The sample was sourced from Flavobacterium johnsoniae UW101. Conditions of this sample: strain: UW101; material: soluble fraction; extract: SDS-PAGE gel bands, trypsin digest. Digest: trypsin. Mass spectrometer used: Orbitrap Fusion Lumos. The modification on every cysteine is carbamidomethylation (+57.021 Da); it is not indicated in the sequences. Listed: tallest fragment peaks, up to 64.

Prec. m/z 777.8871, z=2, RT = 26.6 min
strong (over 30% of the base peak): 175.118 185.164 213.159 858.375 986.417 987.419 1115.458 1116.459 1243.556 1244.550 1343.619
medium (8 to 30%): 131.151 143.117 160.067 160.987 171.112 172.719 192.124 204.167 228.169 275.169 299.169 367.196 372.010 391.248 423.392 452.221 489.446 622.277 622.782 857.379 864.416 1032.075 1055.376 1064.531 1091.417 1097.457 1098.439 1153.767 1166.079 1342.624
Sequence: IVVKEEEEFYNR
Reliability: 99%
Mods: none | Monoisotopic mass: 1553.7726 Da | Precursor mass error: -8.3 ppm | Matched intensity: 45% | Bond coverage: 7 of 11 | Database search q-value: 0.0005 | Order taken from the database: I1-V2, E7-F9, Y10-N11
Explained peaks:
- 175.118: y1
- 185.164: a2
- 213.159: b2
- 452.221: y3
- 622.277: y9^2
- 622.782: y9^2 isotope
- 857.379: y6
- 986.417: y7
- 987.419: y7 isotope
- 1097.457: y8-H2O
- 1098.439: y8-NH3
- 1115.458: y8
- 1243.556: y9
- 1342.624: y10